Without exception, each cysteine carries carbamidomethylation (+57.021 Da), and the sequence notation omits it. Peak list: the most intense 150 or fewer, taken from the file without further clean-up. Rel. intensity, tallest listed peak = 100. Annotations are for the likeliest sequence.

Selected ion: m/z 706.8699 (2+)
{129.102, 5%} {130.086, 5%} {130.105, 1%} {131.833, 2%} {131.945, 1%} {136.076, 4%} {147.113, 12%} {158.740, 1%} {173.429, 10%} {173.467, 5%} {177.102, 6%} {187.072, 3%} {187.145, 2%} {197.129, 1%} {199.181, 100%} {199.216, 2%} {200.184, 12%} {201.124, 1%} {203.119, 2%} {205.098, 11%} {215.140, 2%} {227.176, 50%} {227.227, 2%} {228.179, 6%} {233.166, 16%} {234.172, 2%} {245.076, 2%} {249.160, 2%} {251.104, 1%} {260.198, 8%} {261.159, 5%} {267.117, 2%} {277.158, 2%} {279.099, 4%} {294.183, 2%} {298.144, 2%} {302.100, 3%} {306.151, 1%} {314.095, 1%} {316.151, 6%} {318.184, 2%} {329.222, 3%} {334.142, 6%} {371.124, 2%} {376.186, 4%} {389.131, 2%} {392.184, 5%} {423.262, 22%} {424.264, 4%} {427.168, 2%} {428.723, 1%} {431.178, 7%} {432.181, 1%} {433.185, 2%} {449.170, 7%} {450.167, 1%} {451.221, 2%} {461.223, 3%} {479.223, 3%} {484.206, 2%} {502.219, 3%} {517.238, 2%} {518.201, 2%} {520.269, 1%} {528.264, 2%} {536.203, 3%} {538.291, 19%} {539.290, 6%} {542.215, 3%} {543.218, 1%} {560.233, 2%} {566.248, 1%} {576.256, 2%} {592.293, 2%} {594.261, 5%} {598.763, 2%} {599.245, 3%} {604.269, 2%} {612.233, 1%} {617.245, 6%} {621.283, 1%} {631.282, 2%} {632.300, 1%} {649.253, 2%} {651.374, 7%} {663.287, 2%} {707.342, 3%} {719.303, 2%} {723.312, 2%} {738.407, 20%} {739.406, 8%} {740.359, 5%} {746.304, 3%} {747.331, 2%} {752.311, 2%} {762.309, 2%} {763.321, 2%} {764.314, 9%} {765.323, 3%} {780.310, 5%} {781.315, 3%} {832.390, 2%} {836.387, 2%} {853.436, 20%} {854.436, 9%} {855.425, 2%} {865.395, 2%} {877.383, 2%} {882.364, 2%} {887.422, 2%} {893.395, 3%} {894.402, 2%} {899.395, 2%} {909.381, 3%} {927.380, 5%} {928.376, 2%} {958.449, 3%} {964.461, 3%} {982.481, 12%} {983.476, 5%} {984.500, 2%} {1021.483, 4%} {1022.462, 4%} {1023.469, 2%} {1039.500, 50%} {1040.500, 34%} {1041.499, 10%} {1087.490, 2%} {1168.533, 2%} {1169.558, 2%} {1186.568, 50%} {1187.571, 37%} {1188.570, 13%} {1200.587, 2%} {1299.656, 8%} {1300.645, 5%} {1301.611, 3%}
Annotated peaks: 147.113: y_1, 260.198: y_2, 423.262: y_3, 538.291: y_4, 651.374: y_5, 738.407: y_6, 853.436: y_7, 982.481: y_8, 1039.500: y_9, 1186.568: y_10, 1299.656: y_11, 227.176: b_2, 129.102: y_1-H2O, 130.086: y_1-NH3, 964.461: y_8-H2O, 1021.483: y_9-H2O, 199.181: a_2, 177.102: int(FG-CO), 187.072: int(GE), 201.124: int(SL), 205.098: int(FG), 233.166: int(LF-CO), 245.076: int(ED), 249.160: int(YL-CO), 251.104: int(DY-CO), 261.159: int(LF), 277.158: int(YL), 279.099: int(DY), 302.100: int(GED), 316.151: int(DSL), 318.184: int(LFG), 334.142: int(FGE), 389.131: int(GEDS), 392.184: int(LDY), 431.178: int(DSLD), 449.170: int(FGED), 136.076: imm. Y, 130.105: y_1-H2O iso1, 200.184: a_2 iso1, 228.179: b_2 iso1, 234.172: int(LF-CO) iso1, 424.264: y_3 iso1, 432.181: int(DSLD) iso1, 539.290: y_4 iso1, 739.406: y_6 iso1, 854.436: y_7 iso1, 983.476: y_8 iso1, 1040.500: y_9 iso1, 1041.499: y_9 iso2, 1187.571: y_10 iso1, 1188.570: y_10 iso2
Proposed sequence: ILFGEDSLDYLK
Est. probability: 99%
Chemical formula: C66H101N13O21; Calculated monoisotopic mass: 1411.7235 Da; Bonds covered: 11 of 11

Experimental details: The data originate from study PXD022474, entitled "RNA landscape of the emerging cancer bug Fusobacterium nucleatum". The sample material stems from Fusobacterium nucleatum subsp. nucleatum ATCC 23726. Peptides were produced with trypsin as the protease. Acquisition: HCD on Orbitrap Fusion.